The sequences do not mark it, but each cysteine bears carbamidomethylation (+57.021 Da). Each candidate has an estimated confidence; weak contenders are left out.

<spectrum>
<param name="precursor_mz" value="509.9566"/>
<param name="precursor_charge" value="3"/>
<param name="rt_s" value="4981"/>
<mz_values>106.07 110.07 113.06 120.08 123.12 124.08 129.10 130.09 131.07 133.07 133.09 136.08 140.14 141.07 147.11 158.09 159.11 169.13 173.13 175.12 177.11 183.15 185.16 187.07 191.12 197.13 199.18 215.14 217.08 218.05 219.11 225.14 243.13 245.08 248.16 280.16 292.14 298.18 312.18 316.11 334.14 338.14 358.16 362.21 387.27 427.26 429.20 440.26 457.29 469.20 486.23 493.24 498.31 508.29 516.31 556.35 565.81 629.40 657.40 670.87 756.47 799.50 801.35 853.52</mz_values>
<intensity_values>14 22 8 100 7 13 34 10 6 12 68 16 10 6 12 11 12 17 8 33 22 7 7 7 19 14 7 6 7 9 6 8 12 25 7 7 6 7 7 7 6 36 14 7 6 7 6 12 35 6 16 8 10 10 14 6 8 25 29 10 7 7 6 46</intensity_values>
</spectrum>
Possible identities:
1. FADELVPVTVPGKR: firm, 99%
PTMs: none
Precursor mass error: +1.5 ppm
From protein: Probable acetyl-CoA acetyltransferase (MSMEG_1896, A0QTM4)
Residues whose order the peaks leave open: F1-A2, E4-V6, P11-K13
Labelled peaks: 120.08 Imm-F | 158.09 y1-NH3+ | 175.12 y1+ | 191.12 a2+ | 219.11 b2+ | 280.16 int(PVT-H2O) | 298.18 int(PVT) | 316.11 int(ADE) | 334.14 b3+ | 358.16 int(DEL) | 427.26 y8++ | 429.20 int(ADEL) | 440.26 y4-NH3+ | 457.29 y4+ | 556.35 y5+ | 657.40 y6+ | 756.47 y7+ | 853.52 y8+

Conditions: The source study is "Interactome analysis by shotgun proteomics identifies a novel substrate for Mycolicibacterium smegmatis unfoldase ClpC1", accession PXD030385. In terms of species, the sample is from Mycolicibacterium smegmatis MC2 155. Conditions of this sample: strain: MC2155; treatment: anti-FLAG co-immunoprecipitation. The digest was prepared with trypsin. Measured on Q Exactive.